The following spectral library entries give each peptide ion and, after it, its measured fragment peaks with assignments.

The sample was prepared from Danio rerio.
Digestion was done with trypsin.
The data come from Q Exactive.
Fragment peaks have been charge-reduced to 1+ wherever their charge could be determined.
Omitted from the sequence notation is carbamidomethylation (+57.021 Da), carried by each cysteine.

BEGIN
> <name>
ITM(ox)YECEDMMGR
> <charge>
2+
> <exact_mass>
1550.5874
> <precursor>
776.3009
# Peak m/z,I(rel),assignment
101.071,3,
110.071,11,
120.048,5,
120.081,19,
129.102,14,
130.086,5,
136.076,15,immonium Y
142.122,3,
143.117,7,
147.113,11,
157.097,6,
171.076,28,
175.119,14,y1
185.092,4,
187.144,11,a2
188.102,5,
197.128,5,b2-H2O
213.033,13,
214.054,6,
215.139,11,b2
219.113,4,
232.141,10,y2
243.135,3,
244.166,3,
247.107,3,
249.090,11,
256.166,9,
259.074,5,
267.029,9,
278.081,5,
283.111,6,
284.056,16,
284.160,13,
296.057,6,
341.077,5,
341.182,7,
344.166,4,b3-H2O
363.180,4,y3
402.925,4,
426.273,8,
435.723,6,
436.227,6,
494.221,10,y4
584.269,3,
585.784,16,
586.295,4,
609.239,5,
720.258,3,
738.291,9,y6
751.362,8,
822.386,5,
867.427,3,
887.421,100,
898.321,25,y7
958.939,3,
976.512,5,
977.528,4,
1027.358,22,y8
1083.754,3,
1170.563,4,
1190.427,45,y9
1192.405,4,
1273.461,4,y10-CH4SO
1275.476,3,
END
Posterior probability: 0.99

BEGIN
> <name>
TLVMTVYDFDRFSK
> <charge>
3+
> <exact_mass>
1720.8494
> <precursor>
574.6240
# Peak m/z,I(rel),assignment
101.071,9,
104.053,3,immonium M
110.072,3,
120.081,11,immonium F
123.117,3,
129.102,8,y1-H2O
130.065,2,
130.086,5,y1-NH3
133.086,3,
136.076,24,immonium Y
142.123,3,
143.118,5,
147.113,9,y1
155.118,13,
157.076,5,
157.134,3,
160.079,4,
165.048,4,
169.133,2,
173.128,16,internal TV-CO
175.119,4,
185.165,8,internal LV-CO
187.144,100,a2
201.123,19,internal TV
203.121,16,internal VM-CO
205.101,3,internal MT-CO
213.159,5,internal LV
215.085,8,internal MT-H2O
215.139,38,b2
216.123,5,
229.119,6,
231.116,10,internal VM
233.095,5,internal MT
234.145,2,y2
256.145,6,
277.154,2,
284.139,3,
314.152,16,internal VMT-H2O
314.208,3,b3
332.164,8,internal VMT
360.165,11,
381.213,2,y3
392.184,3,
422.239,4,
488.245,15,
521.305,3,
531.314,9,
537.310,5,y4
561.267,2,
587.311,9,
644.392,3,
754.367,8,y12^2
757.478,3,
771.378,35,
799.409,13,y6
896.420,2,y7-H2O
914.434,17,y7
920.542,3,
949.400,3,
1077.497,51,y8
1176.563,19,y9
1277.612,22,y10
1408.651,17,y11
1508.714,7,
END
Posterior probability: 0.99